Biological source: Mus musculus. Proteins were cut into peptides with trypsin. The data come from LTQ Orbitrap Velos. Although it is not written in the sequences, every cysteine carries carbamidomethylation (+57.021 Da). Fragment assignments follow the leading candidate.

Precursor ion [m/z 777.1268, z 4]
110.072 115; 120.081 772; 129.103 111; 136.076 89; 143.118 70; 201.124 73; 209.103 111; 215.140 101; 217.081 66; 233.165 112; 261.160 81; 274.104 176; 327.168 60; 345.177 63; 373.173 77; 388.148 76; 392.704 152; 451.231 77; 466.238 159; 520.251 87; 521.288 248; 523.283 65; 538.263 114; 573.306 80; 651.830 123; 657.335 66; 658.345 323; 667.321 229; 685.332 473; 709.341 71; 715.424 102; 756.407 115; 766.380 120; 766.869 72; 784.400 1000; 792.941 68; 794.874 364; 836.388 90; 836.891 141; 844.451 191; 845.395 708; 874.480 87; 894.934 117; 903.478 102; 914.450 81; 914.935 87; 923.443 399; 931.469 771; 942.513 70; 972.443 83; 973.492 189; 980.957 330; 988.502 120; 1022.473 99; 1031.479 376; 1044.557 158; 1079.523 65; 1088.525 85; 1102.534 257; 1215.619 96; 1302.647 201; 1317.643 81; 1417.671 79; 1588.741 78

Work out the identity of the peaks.
521.288 [y4] | 658.345 [y5 +H] | 844.451 [y7 +SV] | 973.492 [y8 +E] | 1102.534 [y9 +E] | 1215.619 [y10 +L] | 1302.647 [y11 +S] | 651.830 [y11^2] | 1417.671 [y12 +D] | 709.341 [y12^2] | 1588.741 [y14 +GN] | 794.874 [y14^2] | 845.395 [y15^2 +T] | 894.934 [y16^2 +V] | 923.443 [y17^2 +G] | 980.957 [y18^2 +D] | 1031.479 [y19^2 +T] | 209.103 [b2 +HA] | 451.231 [b4 +EL] | 538.263 [b5 +S] | 685.332 [b6 +F] | 784.400 [b7 +V] | 392.704 [b7^2] | 931.469 [b8 +F] | 466.238 [b8^2] | 1044.557 [b9 +L] | 573.306 [b10^2 +T] | 1317.643 [b12 +DG] | 129.103 [y1-H2O] | 836.891 [y15-NH3^2] | 914.935 [y17-NH3^2] | 972.443 [y18-NH3^2] | 1022.473 [y19-H2O^2] | 520.251 [b5-H2O] | 667.321 [b6-H2O] | 657.335 [a6] | 756.407 [a7] | 903.478 [a8] | 201.124 [internal LS] | 215.140 [internal LT] | 217.081 [internal TD] | 233.165 [internal FL-CO] | 261.160 [internal FL] | 274.104 [internal TDG] | 373.173 [internal TDGV] | 388.148 [internal TGND] | 110.072 [imm(H)] | 120.081 [imm(F)]

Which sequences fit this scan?
* HAELSFVFLTDGVTGNDSLEESVHSMRK (very strong, 99%)

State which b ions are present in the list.
b2, b4, b5, b6, b7, b8, b9, b10 and b12.